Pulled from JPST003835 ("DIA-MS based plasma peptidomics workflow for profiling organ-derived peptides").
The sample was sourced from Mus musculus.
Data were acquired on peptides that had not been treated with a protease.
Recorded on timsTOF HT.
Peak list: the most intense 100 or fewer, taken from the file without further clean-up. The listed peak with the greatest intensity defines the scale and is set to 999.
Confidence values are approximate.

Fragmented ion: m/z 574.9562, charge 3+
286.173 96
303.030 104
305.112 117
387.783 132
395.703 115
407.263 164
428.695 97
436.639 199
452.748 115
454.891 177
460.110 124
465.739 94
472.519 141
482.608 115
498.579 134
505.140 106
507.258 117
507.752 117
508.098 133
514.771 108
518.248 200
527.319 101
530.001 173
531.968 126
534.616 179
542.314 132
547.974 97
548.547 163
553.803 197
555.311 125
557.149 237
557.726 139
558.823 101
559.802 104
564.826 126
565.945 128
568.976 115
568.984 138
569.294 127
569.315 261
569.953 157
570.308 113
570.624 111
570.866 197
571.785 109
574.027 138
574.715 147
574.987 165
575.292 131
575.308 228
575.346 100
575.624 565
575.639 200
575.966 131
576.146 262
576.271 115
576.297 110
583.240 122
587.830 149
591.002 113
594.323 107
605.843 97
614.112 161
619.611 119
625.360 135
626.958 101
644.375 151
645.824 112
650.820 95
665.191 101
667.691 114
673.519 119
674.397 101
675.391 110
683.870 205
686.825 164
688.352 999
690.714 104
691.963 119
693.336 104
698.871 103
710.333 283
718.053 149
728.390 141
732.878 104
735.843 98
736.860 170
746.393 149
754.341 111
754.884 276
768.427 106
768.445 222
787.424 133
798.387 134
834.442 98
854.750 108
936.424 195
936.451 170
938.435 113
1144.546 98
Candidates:
1. KEPEPEPEVPDTKLD | 0.90
Modifications: none
Elemental formula: C75H119N17O29
Error: +6.3 ppm
Share of listed intensity explained: 13%
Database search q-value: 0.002
Source protein: Small ribosomal subunit protein uS5m (Mrps5, Q99N87)
Protein positions: 395-409
Taxon: Mus musculus
Precursor neutral mass: 1721.847 Da
Stretches of unproven order: K1-P5, P7-E8, P10-D15
Fragment ions: 507.26 -> y9++; 518.25 -> b9++; 571.79 -> y10++; 688.35 -> y6; 710.33 -> b6; 787.42 -> y7; 936.42 -> b8